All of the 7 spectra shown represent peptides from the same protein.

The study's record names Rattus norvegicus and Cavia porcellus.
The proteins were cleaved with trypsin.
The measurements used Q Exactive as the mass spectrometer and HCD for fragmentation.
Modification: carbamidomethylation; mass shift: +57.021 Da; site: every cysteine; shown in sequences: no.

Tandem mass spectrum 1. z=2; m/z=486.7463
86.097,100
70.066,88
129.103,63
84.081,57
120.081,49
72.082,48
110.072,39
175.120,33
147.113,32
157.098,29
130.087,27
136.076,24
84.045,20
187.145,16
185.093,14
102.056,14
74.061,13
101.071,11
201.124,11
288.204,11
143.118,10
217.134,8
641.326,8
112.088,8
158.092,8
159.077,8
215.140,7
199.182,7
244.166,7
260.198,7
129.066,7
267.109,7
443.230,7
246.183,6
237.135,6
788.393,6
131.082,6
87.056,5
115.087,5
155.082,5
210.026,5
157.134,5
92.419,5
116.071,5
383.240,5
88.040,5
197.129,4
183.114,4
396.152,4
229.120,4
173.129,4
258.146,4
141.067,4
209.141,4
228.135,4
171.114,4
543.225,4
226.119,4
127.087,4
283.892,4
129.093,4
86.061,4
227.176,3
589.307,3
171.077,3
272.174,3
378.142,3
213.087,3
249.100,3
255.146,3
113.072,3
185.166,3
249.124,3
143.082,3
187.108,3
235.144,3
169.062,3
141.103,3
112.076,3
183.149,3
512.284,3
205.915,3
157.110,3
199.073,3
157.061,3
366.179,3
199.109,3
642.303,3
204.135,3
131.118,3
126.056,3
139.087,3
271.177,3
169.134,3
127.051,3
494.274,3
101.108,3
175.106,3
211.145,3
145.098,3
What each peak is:
70.066: P immonium
129.103: y1-H2O
84.081: K-NH3 immonium
120.081: F immonium
72.082: V immonium
110.072: H immonium
147.113: y1
157.098: a2
130.087: y1-NH3
84.045: E-H2O immonium
185.093: b2
102.056: E immonium
641.326: y5
443.230: y7++
246.183: y2
788.393: y6
383.240: y3
396.152: int EEH
543.225: int FEEH
378.142: int EEH-H2O
512.284: y4
366.179: int EHV
494.274: y4-H2O
101.108: K immonium
Peptide: SPFEEHVK (99%)

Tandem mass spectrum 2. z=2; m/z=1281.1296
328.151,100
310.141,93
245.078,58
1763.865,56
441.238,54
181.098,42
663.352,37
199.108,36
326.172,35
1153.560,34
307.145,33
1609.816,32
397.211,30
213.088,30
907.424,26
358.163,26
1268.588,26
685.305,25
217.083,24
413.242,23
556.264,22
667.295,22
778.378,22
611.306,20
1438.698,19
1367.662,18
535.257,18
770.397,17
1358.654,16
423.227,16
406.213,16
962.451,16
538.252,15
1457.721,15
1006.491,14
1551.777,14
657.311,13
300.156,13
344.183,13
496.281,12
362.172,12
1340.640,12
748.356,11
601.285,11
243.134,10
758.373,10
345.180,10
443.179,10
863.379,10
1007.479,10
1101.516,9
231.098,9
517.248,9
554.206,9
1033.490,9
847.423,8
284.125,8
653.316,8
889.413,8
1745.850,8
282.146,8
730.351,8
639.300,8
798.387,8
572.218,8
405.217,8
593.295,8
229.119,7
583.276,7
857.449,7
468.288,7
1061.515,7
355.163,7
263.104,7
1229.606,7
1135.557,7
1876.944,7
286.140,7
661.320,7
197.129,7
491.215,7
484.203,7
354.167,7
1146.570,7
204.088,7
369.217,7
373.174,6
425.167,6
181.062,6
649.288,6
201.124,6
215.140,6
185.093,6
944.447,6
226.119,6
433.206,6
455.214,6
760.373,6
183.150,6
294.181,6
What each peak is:
328.151: int PTE
310.141: int PTE-H2O
245.078: b2
1763.865: y15
441.238: int ELPT
663.352: y5
326.172: int LPD
1153.560: y9
307.145: y2
397.211: int PDLA
907.424: y7
358.163: b3
1268.588: y10
685.305: b6
217.083: a2
556.264: b5
667.295: b6-H2O
778.378: y6
611.306: int PDLAVD
1438.698: y12
1367.662: y11
535.257: y4
770.397: a7
406.213: y3
538.252: b5-H2O
1006.491: y8
1551.777: y13
657.311: a6
300.156: int DLA
344.183: int TEL
496.281: int PDLAV
362.172: int VDF
517.248: y4-H2O
653.316: int PTELPD
889.413: y7-H2O
1745.850: y15-H2O
798.387: b7
355.163: int EDK-H2O
1135.557: y9-H2O
1876.944: y16
286.140: int AVD
491.215: int DFVE
373.174: int EDK
455.214: b4
760.373: y6-H2O
Peptide: DELPTELPDLAVDFVEDKEVCK (99%)

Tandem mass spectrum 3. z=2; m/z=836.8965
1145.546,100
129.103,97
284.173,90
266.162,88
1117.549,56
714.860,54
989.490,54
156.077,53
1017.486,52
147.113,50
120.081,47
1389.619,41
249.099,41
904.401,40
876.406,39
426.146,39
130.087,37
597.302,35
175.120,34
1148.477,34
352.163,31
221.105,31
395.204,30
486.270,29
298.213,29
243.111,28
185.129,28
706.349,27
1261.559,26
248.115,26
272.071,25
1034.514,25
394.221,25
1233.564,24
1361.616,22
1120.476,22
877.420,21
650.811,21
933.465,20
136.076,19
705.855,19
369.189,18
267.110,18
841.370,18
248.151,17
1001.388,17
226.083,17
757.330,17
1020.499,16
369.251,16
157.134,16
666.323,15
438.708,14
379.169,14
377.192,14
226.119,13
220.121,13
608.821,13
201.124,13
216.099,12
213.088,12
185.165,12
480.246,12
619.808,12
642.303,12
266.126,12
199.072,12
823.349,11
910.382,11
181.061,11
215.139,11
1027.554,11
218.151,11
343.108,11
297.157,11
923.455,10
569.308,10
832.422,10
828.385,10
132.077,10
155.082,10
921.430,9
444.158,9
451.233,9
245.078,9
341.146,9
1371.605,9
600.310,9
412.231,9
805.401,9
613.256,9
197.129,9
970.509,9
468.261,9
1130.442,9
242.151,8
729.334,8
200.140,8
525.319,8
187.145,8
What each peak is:
129.103: y1-H2O
284.173: y2
266.162: y2-H2O
714.860: y11++
147.113: y1
120.081: F immonium
1389.619: b11
130.087: y1-NH3
597.302: int PDRVE
1148.477: b9
395.204: y3-NH3
706.349: y11-NH3++
1261.559: b10
394.221: y3-H2O
1233.564: a10
1361.616: a11
1120.476: a9
705.855: y11-H2O++
369.189: int PDR
841.370: b7
1001.388: b8
757.330: int PDRVEC
666.323: y10++
608.821: y9++
823.349: b7-H2O
832.422: y6
828.385: parent-NH3++
245.078: b2
1371.605: b11-H2O
600.310: y9-NH3++
412.231: y3
613.256: b5
468.261: int PDRV
1130.442: b9-H2O
525.319: y4
Peptide: EDPDRVECFLQHK (99%)

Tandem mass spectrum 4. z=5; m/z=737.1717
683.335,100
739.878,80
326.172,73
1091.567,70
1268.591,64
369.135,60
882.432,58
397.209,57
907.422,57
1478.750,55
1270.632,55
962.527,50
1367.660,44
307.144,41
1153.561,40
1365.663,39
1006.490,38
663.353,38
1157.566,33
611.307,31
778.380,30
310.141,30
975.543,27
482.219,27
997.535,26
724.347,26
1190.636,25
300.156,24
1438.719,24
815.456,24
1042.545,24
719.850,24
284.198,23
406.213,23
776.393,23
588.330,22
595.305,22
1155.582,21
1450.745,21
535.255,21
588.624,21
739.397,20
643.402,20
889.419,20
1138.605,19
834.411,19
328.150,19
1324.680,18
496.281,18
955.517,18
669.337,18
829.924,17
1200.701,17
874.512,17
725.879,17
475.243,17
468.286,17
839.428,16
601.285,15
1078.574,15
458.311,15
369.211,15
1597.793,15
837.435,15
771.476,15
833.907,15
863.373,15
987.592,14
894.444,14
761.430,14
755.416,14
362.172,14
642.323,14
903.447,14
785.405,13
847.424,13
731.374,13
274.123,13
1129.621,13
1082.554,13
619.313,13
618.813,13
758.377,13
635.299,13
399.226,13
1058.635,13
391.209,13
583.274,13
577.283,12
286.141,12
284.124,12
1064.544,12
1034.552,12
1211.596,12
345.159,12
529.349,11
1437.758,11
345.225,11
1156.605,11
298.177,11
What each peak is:
683.335: b11++
739.878: b12++
326.172: int LPD
1268.591: y10
369.135: b3
882.432: y15++
397.209: int PDLA
907.422: y7
1478.750: b12
1367.660: y11
307.144: y2
1153.561: y9
1365.663: b11
1006.490: y8
663.353: y5
611.307: int PDLAVD
778.380: y6
310.141: int PTE-H2O
482.219: b4
724.347: b6
300.156: int DLA
719.850: y12++
284.198: int LAV
406.213: y3
776.393: y13++
595.305: b5
1450.745: a12
535.255: y4
588.624: y15+++
889.419: y7-H2O
834.411: y14++ isotope
328.150: int PTE
496.281: int PDLAV
669.337: y17+++
829.924: b14-H2O++
837.435: b7
833.907: y14++
894.444: b15-H2O++
362.172: int VDF
903.447: b15++
274.123: int CI
619.313: b10++ isotope
618.813: b10++
399.226: int DLAV
577.283: y9++
286.141: int AVD
Peptide: AHCILEIQRDELPTELPDLAVDFVEDKEVCK (99%)

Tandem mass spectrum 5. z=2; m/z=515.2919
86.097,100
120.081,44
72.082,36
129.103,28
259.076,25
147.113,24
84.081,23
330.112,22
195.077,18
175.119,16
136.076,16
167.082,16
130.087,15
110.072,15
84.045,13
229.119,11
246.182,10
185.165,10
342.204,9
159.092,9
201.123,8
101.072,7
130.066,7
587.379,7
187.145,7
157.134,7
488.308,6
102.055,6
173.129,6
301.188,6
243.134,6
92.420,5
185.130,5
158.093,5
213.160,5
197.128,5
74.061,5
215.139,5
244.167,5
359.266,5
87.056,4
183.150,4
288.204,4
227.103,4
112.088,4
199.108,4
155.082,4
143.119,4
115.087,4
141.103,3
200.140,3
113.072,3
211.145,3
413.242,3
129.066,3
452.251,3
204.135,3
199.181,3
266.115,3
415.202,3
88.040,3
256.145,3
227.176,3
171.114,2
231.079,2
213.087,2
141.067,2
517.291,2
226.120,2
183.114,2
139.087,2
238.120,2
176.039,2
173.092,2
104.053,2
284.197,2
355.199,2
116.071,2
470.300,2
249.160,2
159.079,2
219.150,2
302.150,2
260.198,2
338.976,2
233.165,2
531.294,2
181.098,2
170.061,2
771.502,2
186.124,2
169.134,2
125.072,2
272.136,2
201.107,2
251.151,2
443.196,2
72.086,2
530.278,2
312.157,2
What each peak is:
86.097: L/I immonium
72.082: V immonium
129.103: y1-H2O
259.076: b2
147.113: y1
84.081: K-NH3 immonium
330.112: b3
195.077: b2-CH4SO
130.087: y1-NH3
84.045: a1
246.182: y2
342.204: int LVE
101.072: Q immonium
587.379: y5
488.308: y4
102.055: E immonium
359.266: y3
413.242: int ALVE
266.115: b3-CH4SO
415.202: a4
231.079: a2
104.053: M immonium
284.197: int ALV
470.300: y4-H2O
771.502: y7
443.196: b4
Peptide: (pyro)-QM(ox)ALVELVK (99%)

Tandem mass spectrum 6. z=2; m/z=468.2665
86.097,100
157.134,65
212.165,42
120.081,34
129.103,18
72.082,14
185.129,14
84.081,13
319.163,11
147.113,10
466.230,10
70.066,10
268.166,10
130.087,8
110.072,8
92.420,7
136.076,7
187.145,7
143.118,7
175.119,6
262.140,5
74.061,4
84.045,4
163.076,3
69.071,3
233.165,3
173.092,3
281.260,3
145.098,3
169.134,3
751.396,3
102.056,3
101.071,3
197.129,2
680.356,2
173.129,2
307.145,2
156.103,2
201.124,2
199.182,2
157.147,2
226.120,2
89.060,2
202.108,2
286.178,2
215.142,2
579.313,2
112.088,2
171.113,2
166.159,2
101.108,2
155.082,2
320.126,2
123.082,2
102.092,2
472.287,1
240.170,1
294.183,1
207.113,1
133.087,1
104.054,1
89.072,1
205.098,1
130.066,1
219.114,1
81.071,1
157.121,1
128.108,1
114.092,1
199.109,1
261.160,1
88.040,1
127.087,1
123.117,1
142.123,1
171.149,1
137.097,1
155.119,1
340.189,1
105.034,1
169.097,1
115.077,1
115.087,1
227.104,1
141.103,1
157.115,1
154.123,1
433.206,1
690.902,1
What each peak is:
86.097: L/I immonium
157.134: a2
120.081: F immonium
129.103: y1-H2O
185.129: b2
84.081: K-NH3 immonium
319.163: y3
147.113: y1
466.230: y4
268.166: int IAT-H2O
130.087: y1-NH3
262.140: y2
74.061: T immonium
233.165: int LF-CO
173.092: int AT
145.098: int AT-CO
751.396: y7
680.356: y6
286.178: int IAT
579.313: y5
101.108: K immonium
155.082: int AT-H2O
320.126: int FGD
205.098: int FG
261.160: int LF
88.040: D immonium
433.206: int LFGD
Peptide: AIATLFGDK (99%)

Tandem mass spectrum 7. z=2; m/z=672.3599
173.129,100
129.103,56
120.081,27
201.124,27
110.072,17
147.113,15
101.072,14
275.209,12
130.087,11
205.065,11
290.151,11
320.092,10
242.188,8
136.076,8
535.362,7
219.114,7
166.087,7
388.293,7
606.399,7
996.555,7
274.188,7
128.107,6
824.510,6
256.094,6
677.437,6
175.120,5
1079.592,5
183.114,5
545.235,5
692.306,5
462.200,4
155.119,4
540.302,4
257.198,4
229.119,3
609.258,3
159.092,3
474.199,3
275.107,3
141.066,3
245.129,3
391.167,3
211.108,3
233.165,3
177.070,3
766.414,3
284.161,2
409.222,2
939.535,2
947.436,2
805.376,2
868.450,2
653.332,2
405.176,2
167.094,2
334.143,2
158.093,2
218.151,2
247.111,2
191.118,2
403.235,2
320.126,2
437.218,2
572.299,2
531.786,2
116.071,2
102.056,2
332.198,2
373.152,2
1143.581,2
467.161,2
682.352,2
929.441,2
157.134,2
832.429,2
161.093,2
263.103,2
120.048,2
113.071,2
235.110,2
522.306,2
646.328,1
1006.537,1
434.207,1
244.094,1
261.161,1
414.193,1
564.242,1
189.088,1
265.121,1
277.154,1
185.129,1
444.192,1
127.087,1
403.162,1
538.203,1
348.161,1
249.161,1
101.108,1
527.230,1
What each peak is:
173.129: a2
129.103: y1-H2O
120.081: F immonium
201.124: b2
147.113: y1
275.209: y2
130.087: y1-NH3
205.065: int M(ox)G
290.151: int FAA
320.092: int M(ox)GD
242.188: int LK
535.362: y4
219.114: int FA
388.293: y3
606.399: y5
996.555: y9
824.510: y7
677.437: y6
1079.592: y10-CH4SO
183.114: b2-H2O
540.302: y10-CH4SO++
257.198: y2-H2O
233.165: int FL-CO
177.070: int M(ox)G-CO
284.161: b3-CH4SO
939.535: y8
405.176: int DFAA
334.143: int DFA
247.111: int VM(ox)
191.118: int FA-CO
403.235: int AAFL
320.126: int GDF
437.218: int FAAF
572.299: y10++
332.198: int AFL
1143.581: y10
467.161: int M(ox)GDF
263.103: int DF
235.110: int DF-CO
261.161: int FL
348.161: b3
101.108: K immonium
Peptide: TVM(ox)GDFAAFLKK (99%)

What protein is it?
Albumin (ALB, Q6WDN9, Cavia porcellus).

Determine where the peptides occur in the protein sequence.
SPFEEHVK (58-65), AIATLFGDK (89-97), EDPDRVECFLQHK (118-130), AHCILEIQRDELPTELPDLAVDFVEDKEVCK (311-341), DELPTELPDLAVDFVEDKEVCK (320-341), QMALVELVK (550-558), TVMGDFAAFLKK (570-581).

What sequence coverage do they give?
Coverage: 82 of 608 residues, 13%.